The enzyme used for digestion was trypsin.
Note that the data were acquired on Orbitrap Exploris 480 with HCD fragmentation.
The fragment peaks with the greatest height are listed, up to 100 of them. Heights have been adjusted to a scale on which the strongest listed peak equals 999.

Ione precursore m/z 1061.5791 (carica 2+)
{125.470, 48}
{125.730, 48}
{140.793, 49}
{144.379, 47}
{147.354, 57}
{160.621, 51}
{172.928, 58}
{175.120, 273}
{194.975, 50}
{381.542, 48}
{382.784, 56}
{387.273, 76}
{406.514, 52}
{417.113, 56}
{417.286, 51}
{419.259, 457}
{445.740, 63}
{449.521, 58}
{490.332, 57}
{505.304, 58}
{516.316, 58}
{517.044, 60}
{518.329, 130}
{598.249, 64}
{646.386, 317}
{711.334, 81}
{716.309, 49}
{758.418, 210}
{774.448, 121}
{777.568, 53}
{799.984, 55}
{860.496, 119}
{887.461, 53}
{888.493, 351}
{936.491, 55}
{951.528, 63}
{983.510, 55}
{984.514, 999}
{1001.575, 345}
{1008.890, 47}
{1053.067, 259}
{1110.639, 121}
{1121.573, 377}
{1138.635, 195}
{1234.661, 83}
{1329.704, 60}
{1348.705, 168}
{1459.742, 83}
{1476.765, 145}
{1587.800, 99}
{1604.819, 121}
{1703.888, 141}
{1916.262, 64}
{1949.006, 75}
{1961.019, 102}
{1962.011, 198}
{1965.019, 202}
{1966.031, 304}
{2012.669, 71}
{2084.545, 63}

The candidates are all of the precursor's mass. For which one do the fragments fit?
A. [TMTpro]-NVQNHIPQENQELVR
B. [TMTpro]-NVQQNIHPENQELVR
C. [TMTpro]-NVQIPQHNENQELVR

Answer: B
The matched b and y ions number 11 for A, 19 for B and 11 for C.

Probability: 99%
Matched peaks: y1 (175.120), y3 (387.273), b1 (419.259), a2 (490.332), y4 (516.316), b2 (518.329), internal PENQE (598.249), b3 (646.386), internal PENQEL (711.334), y6 (758.418), b4 (774.448), a5 (860.496), y7 (887.461), b5 (888.493), y8 (984.514), b6 (1001.575), precursor-NH3 2+ (1053.067), a7 (1110.639), y9 (1121.573), b7 (1138.635), y10 (1234.661), y11 (1348.705), y12-NH3 (1459.742), y12 (1476.765), y13-NH3 (1587.800), y13 (1604.819), y14 (1703.888)